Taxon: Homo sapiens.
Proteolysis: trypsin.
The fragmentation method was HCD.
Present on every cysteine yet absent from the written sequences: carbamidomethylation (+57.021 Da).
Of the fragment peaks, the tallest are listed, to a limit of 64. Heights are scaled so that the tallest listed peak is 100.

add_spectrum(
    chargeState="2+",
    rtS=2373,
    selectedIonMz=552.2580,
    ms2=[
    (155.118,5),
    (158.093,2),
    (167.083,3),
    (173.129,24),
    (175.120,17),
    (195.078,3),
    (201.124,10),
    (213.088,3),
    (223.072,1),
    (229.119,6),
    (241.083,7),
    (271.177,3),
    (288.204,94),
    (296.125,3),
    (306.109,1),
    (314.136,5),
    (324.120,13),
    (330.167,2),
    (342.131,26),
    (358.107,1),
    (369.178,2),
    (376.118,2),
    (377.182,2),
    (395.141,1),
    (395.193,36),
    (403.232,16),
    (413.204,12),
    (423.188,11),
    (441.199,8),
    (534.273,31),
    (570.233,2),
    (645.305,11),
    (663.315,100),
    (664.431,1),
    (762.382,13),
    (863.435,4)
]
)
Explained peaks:
* 158.093 = y1-NH3
* 173.129 = internal TV-CO
* 175.120 = y1
* 201.124 = internal TV
* 213.088 = a2
* 223.072 = b2-H2O
* 229.119 = internal VE
* 241.083 = b2
* 271.177 = y2-NH3
* 288.204 = y2
* 314.136 = a3
* 324.120 = b3-H2O
* 330.167 = internal ETV
* 342.131 = b3
* 358.107 = internal EMD-H2O
* 376.118 = internal EMD
* 403.232 = y3
* 413.204 = a4
* 423.188 = b4-H2O
* 441.199 = b4
* 534.273 = y4
* 645.305 = y5-H2O
* 663.315 = y5
* 762.382 = y6
* 863.435 = y7
Peptide call: [-17.0265]-QETVEMDIR [very strong]
Modified residues: cyclisation to pyroglutamate on the N-terminus; Molecular formula: C45H74N12O18S; Cleavages seen: 7 of 8; From protein: Intraflagellar transport protein 57 homolog (IFT57, Q9NWB7); Residues whose order the peaks leave open: Q1-E2